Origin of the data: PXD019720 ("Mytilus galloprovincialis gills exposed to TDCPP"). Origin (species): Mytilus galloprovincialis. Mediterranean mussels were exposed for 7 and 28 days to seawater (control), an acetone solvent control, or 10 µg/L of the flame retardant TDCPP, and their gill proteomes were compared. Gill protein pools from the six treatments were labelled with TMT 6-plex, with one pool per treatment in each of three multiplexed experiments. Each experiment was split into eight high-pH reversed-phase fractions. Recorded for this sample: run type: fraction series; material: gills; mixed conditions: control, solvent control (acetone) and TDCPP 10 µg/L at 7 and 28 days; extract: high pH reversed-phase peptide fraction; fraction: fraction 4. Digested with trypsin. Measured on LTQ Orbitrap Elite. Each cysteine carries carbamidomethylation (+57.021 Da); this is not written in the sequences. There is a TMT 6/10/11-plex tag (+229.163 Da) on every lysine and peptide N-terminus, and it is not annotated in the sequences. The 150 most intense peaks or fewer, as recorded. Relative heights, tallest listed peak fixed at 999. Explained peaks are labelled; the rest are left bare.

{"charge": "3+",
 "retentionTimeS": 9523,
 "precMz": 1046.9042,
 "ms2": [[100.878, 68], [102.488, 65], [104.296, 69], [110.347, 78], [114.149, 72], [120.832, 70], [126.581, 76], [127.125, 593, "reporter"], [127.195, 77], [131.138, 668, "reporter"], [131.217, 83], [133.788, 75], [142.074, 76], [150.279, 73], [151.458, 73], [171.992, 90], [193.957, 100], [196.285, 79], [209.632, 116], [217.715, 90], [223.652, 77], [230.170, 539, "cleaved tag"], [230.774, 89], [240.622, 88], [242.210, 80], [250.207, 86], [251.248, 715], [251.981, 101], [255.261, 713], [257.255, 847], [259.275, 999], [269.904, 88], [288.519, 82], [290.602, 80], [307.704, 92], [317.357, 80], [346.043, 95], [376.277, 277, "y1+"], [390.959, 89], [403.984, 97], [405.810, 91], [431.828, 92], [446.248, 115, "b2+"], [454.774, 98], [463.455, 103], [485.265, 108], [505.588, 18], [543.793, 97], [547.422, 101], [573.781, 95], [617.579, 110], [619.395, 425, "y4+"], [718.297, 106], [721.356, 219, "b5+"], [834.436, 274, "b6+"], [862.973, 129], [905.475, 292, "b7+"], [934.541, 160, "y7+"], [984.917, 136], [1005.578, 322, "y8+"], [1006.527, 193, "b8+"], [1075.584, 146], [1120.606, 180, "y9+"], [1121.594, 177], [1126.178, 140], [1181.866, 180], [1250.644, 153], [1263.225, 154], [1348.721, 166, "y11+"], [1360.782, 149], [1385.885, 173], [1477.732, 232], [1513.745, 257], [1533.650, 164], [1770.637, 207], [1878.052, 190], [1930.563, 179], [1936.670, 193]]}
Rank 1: SETSSLATLANKEVEDASLDSGVK
P(correct): 0.99
Runners-up: none in contention
PTMs: only the fixed ones
Backbone bonds with an ion: 11 of 23
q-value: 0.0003
From protein: Endonuclease/exonuclease/phosphatase domain-containing protein (MGAL_10B017030, A0A8B6C964)
Protein's organism: Mytilus galloprovincialis
Measured neutral mass: 3137.691 Da
Residues the ladder does not order: S1-E2, T3-S5, L9-E13, V14-E15, S18-D20, S21-V23